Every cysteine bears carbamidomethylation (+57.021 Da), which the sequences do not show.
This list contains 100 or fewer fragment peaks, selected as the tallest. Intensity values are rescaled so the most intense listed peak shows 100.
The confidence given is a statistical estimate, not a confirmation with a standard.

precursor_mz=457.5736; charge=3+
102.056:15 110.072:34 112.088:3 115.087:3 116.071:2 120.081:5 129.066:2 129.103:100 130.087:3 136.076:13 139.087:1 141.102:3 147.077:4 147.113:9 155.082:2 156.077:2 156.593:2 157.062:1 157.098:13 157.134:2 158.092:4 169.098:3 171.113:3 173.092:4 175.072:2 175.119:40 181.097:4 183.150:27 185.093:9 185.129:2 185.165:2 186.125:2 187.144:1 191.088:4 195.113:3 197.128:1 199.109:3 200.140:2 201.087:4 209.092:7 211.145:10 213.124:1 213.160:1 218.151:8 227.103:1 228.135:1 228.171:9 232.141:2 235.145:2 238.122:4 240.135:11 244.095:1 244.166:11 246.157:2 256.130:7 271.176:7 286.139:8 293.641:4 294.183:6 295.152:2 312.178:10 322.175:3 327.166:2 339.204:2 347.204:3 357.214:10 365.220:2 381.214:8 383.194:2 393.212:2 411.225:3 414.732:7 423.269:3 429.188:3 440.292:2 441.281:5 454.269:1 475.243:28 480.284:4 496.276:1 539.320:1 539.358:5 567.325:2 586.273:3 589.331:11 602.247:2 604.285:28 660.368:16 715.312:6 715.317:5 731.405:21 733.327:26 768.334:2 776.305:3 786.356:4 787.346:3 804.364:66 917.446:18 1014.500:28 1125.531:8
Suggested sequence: VKEPIAEEYHR
Assignment confidence: 0.99
Other contenders: none in contention
Mods: none
Theoretical neutral mass: 1369.6990 Da
Mass error: -0.0 ppm
Matched intensity: 50%
Backbone bonds with an ion: 9 of 10
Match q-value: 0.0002
Source protein: Alanine dehydrogenase (ald2, A0ABY3Z976)
Protein positions: 74-84
Precursor neutral mass: 1369.699 Da
Order not fixed by the main ion series: V1-K2
Assigned peaks: Imm-E (102.06); Imm-H (110.07); Imm-R-NH3 (112.09); Imm-Y (136.08); y2 2+ (156.59); int(IA-CO) (157.13); y1-NH3 (158.09); int(AE-CO) (173.09); y1 (175.12); int(IA) (185.13); int(EP-CO) (199.11); int(AE) (201.09); int(EP-H2O) (209.09); b2-NH3 (211.15); int(EP) (227.10); b2 (228.17); y3 2+ (238.12); y4-H2O 2+ (293.64); y2-NH3 (295.15); y2 (312.18); b3-H2O (339.20); b3 (357.21); int(EPIA) (411.23); b4 (454.27); y3 (475.24); y4-H2O (586.27); y4 (604.29); y5-H2O (715.32); y5 (733.33); y6-H2O (786.36); y6-NH3 (787.35); y6 (804.36); y7 (917.45); y8 (1014.50); y9-H2O (1125.53)

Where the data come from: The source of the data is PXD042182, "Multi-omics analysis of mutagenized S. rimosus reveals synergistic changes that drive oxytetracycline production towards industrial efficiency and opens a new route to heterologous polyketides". Species: Streptomyces rimosus subsp. rimosus. Sample details: material: cells. Digestion of the proteins employed trypsin. The spectra were recorded on Q Exactive HF. Multiply charged fragments may be listed at their singly charged m/z, since the data were charge-deconvoluted.